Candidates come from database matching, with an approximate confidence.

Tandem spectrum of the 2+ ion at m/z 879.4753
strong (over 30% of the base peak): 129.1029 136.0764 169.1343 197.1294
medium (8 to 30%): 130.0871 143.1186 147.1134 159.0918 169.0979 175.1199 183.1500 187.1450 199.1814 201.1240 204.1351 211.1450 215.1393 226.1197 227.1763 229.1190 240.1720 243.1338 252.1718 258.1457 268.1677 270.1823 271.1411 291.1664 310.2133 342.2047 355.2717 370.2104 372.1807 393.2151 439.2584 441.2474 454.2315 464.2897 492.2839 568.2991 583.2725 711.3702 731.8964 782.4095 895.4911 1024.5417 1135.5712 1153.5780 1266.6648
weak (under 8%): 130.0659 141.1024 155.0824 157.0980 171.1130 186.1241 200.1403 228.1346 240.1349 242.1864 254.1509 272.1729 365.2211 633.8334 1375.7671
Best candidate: (pyro)-QLAPVIEELAKEYSGK (firm)
Mods: cyclisation to pyroglutamate on the N-terminus
Source protein: Thioredoxin (trxA, Q1PY25)
Taxon: Kuenenia stuttgartiensis
Order not shown by the fragments: Q1-A3
Fragment assignments: 197.13 a2+, 129.10 y1-H2O+, 136.08 imm(Y), 1153.58 y10+, 464.29 a5+, 1266.66 y11+, 492.28 b5+, 342.20 int. VIE, 393.22 b4+, 147.11 y1+, 782.41 y7+, 731.90 y13++, 711.37 y6+, 895.49 y8+, 130.09 y1-NH3+, 1024.54 y9+, 204.14 y2+, 454.23 y4+, 583.27 y5+, 291.17 y3+, 310.21 int. PVI, 568.30 int. PVIEE, 439.26 int. PVIE, 268.17 a3+, 372.18 int. IEE, 1135.57 y10-H2O+, 633.83 y11++, 186.12 y2-H2O+, 365.22 a4+

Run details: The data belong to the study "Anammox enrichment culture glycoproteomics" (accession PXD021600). The study covers Candidatus Kuenenia stuttgartensis and Candidatus Brocadia sapporoensis. The protease here was trypsin. The instrument in this experiment was Q Exactive; ions were fragmented by HCD.